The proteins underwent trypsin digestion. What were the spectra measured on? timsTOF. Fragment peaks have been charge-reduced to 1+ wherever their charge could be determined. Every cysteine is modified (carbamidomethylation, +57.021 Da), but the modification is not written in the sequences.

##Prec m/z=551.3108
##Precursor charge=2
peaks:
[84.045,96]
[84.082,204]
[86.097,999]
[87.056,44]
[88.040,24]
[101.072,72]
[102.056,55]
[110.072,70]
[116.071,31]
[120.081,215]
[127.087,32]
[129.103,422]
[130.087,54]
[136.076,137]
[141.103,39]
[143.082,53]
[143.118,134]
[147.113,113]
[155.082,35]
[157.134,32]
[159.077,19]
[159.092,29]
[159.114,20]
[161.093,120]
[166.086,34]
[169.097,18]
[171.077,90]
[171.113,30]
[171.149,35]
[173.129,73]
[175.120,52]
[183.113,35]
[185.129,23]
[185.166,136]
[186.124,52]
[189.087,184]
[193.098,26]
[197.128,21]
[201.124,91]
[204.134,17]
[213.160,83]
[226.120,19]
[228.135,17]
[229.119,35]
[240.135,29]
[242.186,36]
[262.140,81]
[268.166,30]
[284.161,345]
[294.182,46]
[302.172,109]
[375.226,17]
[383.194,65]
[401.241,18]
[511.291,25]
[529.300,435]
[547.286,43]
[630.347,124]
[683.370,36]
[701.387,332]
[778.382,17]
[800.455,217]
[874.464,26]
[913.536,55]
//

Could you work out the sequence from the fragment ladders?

The precursor at m/z 551.3108, charge 2+, has a neutral mass of 1100.607 Da.

Reading the y ions from the C-terminus, with water plus a proton (19.018) as the start:
y1 147.113: +128.095 = K
y2 262.140: +115.027 = D
y3 375.226: +113.086 = L/I
y5 529.300: +154.074 = possibly G + P (order not shown)
y6 630.347: +101.047 = T
y7 701.387: +71.040 = A
y8 800.455: +99.068 = V
y9 913.536: +113.081 = L/I
From: last y ion; to: whole peptide (MH+); difference: 188.08 = possibly G + M, or S + T (order not shown)

b ladder as read from the N-terminus, with a proton (1.007) as the base:
b2 189.087: +188.080 = possibly G + M, or S + T (order not shown)
b3 302.172: +113.085 = L/I
b4 401.241: +99.069 = V

Putting the steps together: {188.080}LVAT{154.074}LDK. This is not a full sequence. Any L could be I.

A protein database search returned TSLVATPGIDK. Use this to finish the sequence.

188.080 = TS (calculated 188.080)
154.074 = PG (calculated 154.074)
Total: 1100.608 Da calculated, 1100.607 Da from the precursor.

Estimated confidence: 99%
Peak labels:
  84.08 imm(K-17)
  86.10 imm(L/I)
  88.04 imm(D)
  127.09 PG-28 internal
  129.10 y1-18
  130.09 y1-17
  143.12 VA-28 internal
  147.11 y1
  155.08 PG internal
  161.09 a2
  171.08 b2-18
  171.11 VA internal
  173.13 SL-28 internal
  183.11 SL-18 internal
  185.17 LV-28 internal
  189.09 b2
  201.12 SL internal
  213.16 LV internal
  229.12 ID internal
  262.14 y2
  268.17 PGI internal
  284.16 b3-18
  302.17 b3
  375.23 y3
  383.19 PGID internal
  401.24 b4
  511.29 y5-18
  529.30 y5
  630.35 y6
  683.37 y7-18
  701.39 y7
  800.46 y8
  913.54 y9